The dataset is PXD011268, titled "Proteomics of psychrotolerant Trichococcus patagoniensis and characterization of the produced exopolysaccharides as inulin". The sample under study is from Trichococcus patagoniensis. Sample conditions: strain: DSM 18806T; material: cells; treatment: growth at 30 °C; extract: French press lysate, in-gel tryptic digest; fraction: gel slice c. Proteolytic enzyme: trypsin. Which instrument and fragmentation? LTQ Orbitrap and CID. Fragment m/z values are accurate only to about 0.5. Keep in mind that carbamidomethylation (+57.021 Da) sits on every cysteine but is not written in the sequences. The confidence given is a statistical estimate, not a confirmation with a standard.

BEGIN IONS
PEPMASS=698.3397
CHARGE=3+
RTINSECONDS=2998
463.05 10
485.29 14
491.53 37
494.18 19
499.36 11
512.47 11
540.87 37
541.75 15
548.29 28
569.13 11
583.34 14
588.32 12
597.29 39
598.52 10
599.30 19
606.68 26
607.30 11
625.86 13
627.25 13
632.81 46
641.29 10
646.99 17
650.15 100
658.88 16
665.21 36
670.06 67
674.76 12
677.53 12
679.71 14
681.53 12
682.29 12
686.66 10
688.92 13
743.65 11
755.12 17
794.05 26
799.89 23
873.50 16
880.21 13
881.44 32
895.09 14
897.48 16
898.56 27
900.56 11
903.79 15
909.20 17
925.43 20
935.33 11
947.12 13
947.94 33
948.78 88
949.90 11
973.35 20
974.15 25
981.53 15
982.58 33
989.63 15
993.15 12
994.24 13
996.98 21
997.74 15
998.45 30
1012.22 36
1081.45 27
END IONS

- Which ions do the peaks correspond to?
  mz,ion
494.18,y4
881.44,y8
1012.22,y9 +M
925.43,b8
982.58,b9 +G
491.53,b9 2+
1081.45,b10 +V
606.68,b11 2+ +M
650.15,b12 2+ +S
974.15,b18 2+

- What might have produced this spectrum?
  HTIIM(ox)LAEGVMSGNEFAEK
Estimated probability: 99%
Could also be: nothing close